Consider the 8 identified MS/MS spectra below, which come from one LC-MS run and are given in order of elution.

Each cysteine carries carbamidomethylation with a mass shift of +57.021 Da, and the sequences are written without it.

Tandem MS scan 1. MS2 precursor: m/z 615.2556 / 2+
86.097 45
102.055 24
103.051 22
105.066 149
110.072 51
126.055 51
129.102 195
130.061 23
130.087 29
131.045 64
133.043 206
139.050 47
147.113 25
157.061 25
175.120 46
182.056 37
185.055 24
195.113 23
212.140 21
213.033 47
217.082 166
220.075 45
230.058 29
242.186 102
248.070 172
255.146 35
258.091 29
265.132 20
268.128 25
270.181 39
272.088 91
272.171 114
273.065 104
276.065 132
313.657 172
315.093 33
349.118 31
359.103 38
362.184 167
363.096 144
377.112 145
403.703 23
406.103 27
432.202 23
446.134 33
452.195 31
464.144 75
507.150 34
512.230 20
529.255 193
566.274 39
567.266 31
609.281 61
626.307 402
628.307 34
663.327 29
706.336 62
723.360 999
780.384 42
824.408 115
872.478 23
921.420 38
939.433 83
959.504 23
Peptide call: (carb)-SCDTPPPCPR
How sure: 99%
Modified residues: carbamylation on the N-terminus; Chemical formula: C48H76N16O18S2; Precursor error: +0.1 ppm; Share of listed intensity explained: 69%; Backbone bonds with an ion: 9 of 9; Source protein: Immunoglobulin heavy constant gamma 3 (IGHG3, P01860)
Assignments: 103.051 = a1; 131.045 = b1; 133.043 = imm. C(cam); 175.120 = y1; 195.113 = internal PP; 217.082 = internal DT; 248.070 = internal CD-CO; 255.146 = y2-NH3; 258.091 = internal PC; 272.171 = y2; 273.065 = b2-H2O; 276.065 = internal CD; 313.657 = y5++; 359.103 = internal CDT-H2O; 362.184 = y6++; 377.112 = internal CDT; 403.703 = y7-H2O++; 406.103 = b3; 432.202 = y3; 452.195 = internal PPPC; 507.150 = b4; 512.230 = y4-NH3; 529.255 = y4; 609.281 = y5-NH3; 626.307 = y5; 706.336 = y6-NH3; 723.360 = y6; 824.408 = y7; 921.420 = y8-H2O; 939.433 = y8

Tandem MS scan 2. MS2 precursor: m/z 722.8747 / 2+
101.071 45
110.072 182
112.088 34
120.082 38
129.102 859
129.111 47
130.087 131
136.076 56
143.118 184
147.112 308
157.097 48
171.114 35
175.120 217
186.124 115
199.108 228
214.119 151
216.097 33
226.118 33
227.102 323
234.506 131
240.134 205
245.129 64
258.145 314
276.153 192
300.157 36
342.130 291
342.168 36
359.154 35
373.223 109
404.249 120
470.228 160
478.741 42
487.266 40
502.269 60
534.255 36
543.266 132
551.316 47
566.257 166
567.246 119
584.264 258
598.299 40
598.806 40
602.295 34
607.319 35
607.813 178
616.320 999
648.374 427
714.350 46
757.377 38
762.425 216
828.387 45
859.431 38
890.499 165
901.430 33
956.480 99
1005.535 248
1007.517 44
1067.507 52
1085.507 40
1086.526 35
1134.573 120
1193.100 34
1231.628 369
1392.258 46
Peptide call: (carb)-GIPEDKNPFKEK
How sure: 99%
Modified residues: carbamylation on the N-terminus; Chemical formula: C64H101N17O21; Precursor error: -0.7 ppm; Share of listed intensity explained: 71%; Backbone bonds with an ion: 10 of 11
Assignments: 120.082 = imm. F; 129.102 = y1-H2O; 130.087 = y1-NH3; 147.112 = y1; 186.124 = a2; 199.108 = internal PE-CO; 214.119 = b2; 227.102 = internal PE; 245.129 = internal PF; 258.145 = y2-H2O; 276.153 = y2; 342.130 = internal PED; 342.168 = b6++; 373.223 = internal PFK; 404.249 = y3; 487.266 = internal KNPF; 551.316 = y4; 584.264 = internal PEDKN; 607.319 = y10-H2O++; 607.813 = y10-NH3++; 616.320 = y10++; 648.374 = y5; 714.350 = prec-NH3++; 762.425 = y6; 890.499 = y7; 1005.535 = y8; 1134.573 = y9; 1231.628 = y10

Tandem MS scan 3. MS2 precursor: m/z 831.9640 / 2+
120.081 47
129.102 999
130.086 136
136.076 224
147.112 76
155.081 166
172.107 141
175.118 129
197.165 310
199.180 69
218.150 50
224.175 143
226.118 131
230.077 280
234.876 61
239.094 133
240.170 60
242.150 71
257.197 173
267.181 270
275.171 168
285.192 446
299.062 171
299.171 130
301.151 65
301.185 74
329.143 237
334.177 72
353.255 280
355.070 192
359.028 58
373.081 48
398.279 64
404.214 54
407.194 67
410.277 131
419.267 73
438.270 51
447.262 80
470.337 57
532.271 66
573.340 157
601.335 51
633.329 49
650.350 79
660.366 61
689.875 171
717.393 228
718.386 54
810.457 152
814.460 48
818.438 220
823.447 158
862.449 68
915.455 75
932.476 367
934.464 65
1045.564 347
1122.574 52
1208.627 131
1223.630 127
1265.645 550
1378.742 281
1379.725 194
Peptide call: (carb)-KILGYINTGKQEGAK
How sure: 99%
Modified residues: carbamylation on the N-terminus; Chemical formula: C73H123N21O23; Precursor error: +2.0 ppm; Share of listed intensity explained: 58%; Backbone bonds with an ion: 14 of 14; Source protein: Aldehyde dehydrogenase, mitochondrial (ALDH2, P05091); Protein positions: 369-383
Assignments: 129.102 = y1-H2O; 130.086 = y1-NH3; 136.076 = imm. Y; 147.112 = y1; 172.107 = b1; 218.150 = y2; 257.197 = a2; 267.181 = b2-H2O; 275.171 = y3; 285.192 = b2; 334.177 = internal LGY; 398.279 = b3; 404.214 = y4; 438.270 = b4-NH3; 447.262 = internal ILGY; 532.271 = y5; 601.335 = b5-NH3; 633.329 = y12++; 660.366 = y6; 689.875 = y13++; 717.393 = y7; 818.438 = y8; 823.447 = prec-NH3++; 915.455 = y9-NH3; 932.476 = y9; 1045.564 = y10; 1208.627 = y11; 1265.645 = y12; 1378.742 = y13

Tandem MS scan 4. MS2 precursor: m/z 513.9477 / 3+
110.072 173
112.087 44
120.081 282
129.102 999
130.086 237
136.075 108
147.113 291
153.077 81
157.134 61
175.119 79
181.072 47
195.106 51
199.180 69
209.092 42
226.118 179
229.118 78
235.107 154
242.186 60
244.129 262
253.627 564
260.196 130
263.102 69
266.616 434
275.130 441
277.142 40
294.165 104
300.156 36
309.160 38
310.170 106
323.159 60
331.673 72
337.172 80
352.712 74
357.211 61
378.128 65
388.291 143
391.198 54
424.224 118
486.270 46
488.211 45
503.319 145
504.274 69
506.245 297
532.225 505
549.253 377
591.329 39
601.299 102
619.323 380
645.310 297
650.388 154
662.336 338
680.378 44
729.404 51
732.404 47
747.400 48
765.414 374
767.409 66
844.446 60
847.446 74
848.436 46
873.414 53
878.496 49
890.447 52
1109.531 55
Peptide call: (carb)-HRPDLIDFDKLK
How sure: 99%
Modified residues: carbamylation on the N-terminus; Chemical formula: C69H110N20O20; Precursor error: +0.5 ppm; Share of listed intensity explained: 69%; Backbone bonds with an ion: 10 of 11
Assignments: 110.072 = imm. H; 112.087 = imm. R-NH3; 120.081 = imm. F; 129.102 = y1-H2O; 130.086 = y1-NH3; 147.113 = y1; 153.077 = a1; 181.072 = b1; 229.118 = internal DL; 235.107 = internal DF-CO; 242.186 = y2-H2O; 244.129 = internal DK; 260.196 = y2; 263.102 = internal DF; 266.616 = b4-NH3++; 275.130 = b4++; 323.159 = b5-NH3++; 331.673 = b5++; 337.172 = b2; 357.211 = internal DKL; 378.128 = internal DFD; 388.291 = y3; 391.198 = internal FDK; 503.319 = y4; 532.225 = b4-NH3; 549.253 = b4; 645.310 = b5-NH3; 650.388 = y5; 662.336 = b5; 680.378 = y11++; 747.400 = y6-H2O; 765.414 = y6; 873.414 = b7-NH3; 878.496 = y7; 890.447 = b7

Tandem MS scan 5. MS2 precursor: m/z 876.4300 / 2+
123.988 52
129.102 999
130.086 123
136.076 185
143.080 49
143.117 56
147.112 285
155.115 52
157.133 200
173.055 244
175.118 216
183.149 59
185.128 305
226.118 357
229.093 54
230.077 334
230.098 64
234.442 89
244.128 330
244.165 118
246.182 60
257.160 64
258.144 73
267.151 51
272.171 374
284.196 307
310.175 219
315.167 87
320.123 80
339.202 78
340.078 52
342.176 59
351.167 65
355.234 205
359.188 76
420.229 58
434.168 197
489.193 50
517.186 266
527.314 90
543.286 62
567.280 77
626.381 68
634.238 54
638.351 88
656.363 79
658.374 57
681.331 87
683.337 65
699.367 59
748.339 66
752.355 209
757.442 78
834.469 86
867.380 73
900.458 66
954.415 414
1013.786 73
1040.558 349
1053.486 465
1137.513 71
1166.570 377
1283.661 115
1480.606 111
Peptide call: (carb)-EGLDKLVSDANEQYK
How sure: 99%
Modified residues: carbamylation on the N-terminus; Chemical formula: C74H118N20O29; Precursor error: +4.6 ppm; Share of listed intensity explained: 43%; Backbone bonds with an ion: 11 of 14; Source protein: Microtubule-actin cross-linking factor 1, isoforms 6/7 (MACF1, O94854); Protein positions: 1766-1780
Assignments: 129.102 = y1-H2O; 130.086 = y1-NH3; 136.076 = imm. Y; 147.112 = y1; 173.055 = b1; 230.077 = b2; 310.175 = y2; 315.167 = a3; 567.280 = y4; 681.331 = y5; 699.367 = b6; 752.355 = y6; 867.380 = y7; 954.415 = y8; 1053.486 = y9; 1166.570 = y10

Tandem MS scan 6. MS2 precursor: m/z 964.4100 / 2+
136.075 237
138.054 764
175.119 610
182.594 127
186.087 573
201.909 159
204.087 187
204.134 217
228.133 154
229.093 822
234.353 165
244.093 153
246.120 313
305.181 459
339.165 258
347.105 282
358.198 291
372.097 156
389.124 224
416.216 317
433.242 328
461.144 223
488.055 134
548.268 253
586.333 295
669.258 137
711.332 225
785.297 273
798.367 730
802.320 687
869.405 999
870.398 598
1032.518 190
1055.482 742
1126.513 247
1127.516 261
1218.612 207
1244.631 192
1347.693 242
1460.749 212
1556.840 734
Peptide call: (carb)-GQCGENLAWASYDQTGK
How sure: 90%
Modified residues: carbamylation on the N-terminus; Chemical formula: C80H118N24O30S; Precursor error: -5.8 ppm; Share of listed intensity explained: 56%; Backbone bonds with an ion: 11 of 16; Source protein: Golgi-associated plant pathogenesis-related protein 1 (GLIPR2, Q9H4G4); Protein positions: 61-77
Assignments: 136.075 = imm. Y; 204.134 = y2; 228.133 = internal NL; 229.093 = b2; 244.093 = internal EN; 305.181 = y3; 347.105 = internal CGE; 372.097 = b3-NH3; 389.124 = b3; 416.216 = y4-NH3; 433.242 = y4; 461.144 = internal CGEN; 548.268 = y5; 711.332 = y6; 785.297 = b7-NH3; 798.367 = y7; 802.320 = b7; 869.405 = y8; 1055.482 = y9; 1126.513 = y10; 1127.516 = y10 isotope

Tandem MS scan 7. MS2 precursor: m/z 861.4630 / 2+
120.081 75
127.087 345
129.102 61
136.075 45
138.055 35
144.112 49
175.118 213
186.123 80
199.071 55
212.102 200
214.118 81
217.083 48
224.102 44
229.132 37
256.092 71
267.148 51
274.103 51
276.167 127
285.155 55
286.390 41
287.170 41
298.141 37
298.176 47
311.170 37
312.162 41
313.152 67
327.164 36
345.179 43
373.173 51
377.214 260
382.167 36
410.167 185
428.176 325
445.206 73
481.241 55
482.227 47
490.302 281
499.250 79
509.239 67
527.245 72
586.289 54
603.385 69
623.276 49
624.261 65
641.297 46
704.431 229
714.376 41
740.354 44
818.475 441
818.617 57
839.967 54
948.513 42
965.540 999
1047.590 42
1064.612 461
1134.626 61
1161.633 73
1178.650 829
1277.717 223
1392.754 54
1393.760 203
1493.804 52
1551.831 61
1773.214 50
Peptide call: (carb)-KGTDVNVFNTILTTR
How sure: 99%
Modified residues: carbamylation on the N-terminus; Chemical formula: C74H124N22O25; Precursor error: +0.4 ppm; Share of listed intensity explained: 74%; Backbone bonds with an ion: 13 of 14; Source protein: Annexin A1 (ANXA1, P04083); Protein positions: 214-228
Assignments: 120.081 = imm. F; 144.112 = a1; 175.118 = y1; 186.123 = internal VN-CO; 199.071 = internal TD-H2O; 212.102 = b2-NH3; 214.118 = internal VN; 217.083 = internal TD; 229.132 = b2; 256.092 = internal GTD-H2O; 274.103 = internal GTD; 276.167 = y2; 312.162 = b3-H2O; 313.152 = b3-NH3; 373.173 = internal GTDV; 377.214 = y3; 428.176 = b4-NH3; 445.206 = b4; 490.302 = y4; 527.245 = b5-NH3; 603.385 = y5; 641.297 = b6-NH3; 704.431 = y6; 740.354 = b7-NH3; 818.475 = y7; 948.513 = y8-NH3; 965.540 = y8; 1047.590 = y9-NH3; 1064.612 = y9; 1161.633 = y10-NH3; 1178.650 = y10; 1277.717 = y11; 1392.754 = y12; 1493.804 = y13

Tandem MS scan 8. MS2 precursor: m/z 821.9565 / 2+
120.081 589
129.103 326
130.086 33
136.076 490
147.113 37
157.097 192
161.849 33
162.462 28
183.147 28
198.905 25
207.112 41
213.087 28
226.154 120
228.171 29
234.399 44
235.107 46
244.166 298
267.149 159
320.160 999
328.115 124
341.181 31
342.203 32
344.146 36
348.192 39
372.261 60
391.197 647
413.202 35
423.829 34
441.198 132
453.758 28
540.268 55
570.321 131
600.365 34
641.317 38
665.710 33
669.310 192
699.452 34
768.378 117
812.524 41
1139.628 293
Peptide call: (carb)-IYALPDDLVEVKPK
How sure: 99%
Modified residues: carbamylation on the N-terminus; Chemical formula: C76H123N17O23; Precursor error: +0.4 ppm; Share of listed intensity explained: 78%; Backbone bonds with an ion: 9 of 13; Source protein: Plastin-1 (PLS1, Q14651); Protein positions: 598-611
Assignments: 129.103 = a1; 130.086 = y1-NH3; 136.076 = imm. Y; 147.113 = y1; 157.097 = b1; 207.112 = internal YA-CO; 213.087 = internal PD; 226.154 = y2-H2O; 228.171 = internal VK; 235.107 = internal YA; 244.166 = y2; 320.160 = b2; 328.115 = internal PDD; 342.203 = internal LVE; 344.146 = internal DDL; 348.192 = internal YAL; 372.261 = y3; 391.197 = b3; 441.198 = internal LPDD; 540.268 = internal PDDLV; 570.321 = y10++; 600.365 = y5; 669.310 = internal PDDLVE; 812.524 = y7; 1139.628 = y10

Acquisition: The origin of the sample is Homo sapiens. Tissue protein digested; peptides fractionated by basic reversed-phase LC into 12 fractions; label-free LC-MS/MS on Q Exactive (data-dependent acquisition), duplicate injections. Sample conditions: material: lung tissue; clinical group: adjacent non-tumor lung; method: label-free LC-MS/MS, Q Exactive, basic reversed-phase fractionation; fraction: bRPLC fraction 08. Digest: trypsin. Precursors were fragmented using HCD.